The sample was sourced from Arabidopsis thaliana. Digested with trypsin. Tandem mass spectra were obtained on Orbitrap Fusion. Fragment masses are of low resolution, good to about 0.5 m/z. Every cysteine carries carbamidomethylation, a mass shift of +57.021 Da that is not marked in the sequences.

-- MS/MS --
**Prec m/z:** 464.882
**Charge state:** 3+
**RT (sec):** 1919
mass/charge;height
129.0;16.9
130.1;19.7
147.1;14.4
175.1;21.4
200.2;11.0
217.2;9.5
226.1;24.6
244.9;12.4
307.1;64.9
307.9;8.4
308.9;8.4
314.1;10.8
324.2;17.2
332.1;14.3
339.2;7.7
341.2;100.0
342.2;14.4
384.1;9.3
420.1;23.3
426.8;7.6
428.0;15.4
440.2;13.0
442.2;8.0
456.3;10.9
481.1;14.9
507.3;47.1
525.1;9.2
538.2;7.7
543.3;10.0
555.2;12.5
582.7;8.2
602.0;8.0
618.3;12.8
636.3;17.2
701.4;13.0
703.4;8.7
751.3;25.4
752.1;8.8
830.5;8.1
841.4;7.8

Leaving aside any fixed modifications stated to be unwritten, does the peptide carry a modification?
The answer is no.

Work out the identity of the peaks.
147.1 [y1], 307.1 [y2], 420.1 [y3], 507.3 [y4], 636.3 [y5], 751.3 [y6], 543.3 [b5], 129.0 [y1-H2O], 130.1 [y1-NH3], 618.3 [y5-H2O], 538.2 [y9-H2O^2], 175.1 [a2]

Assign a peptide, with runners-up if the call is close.
TTPQDVDESICK
Match confidence: 99%
Not ruled out: none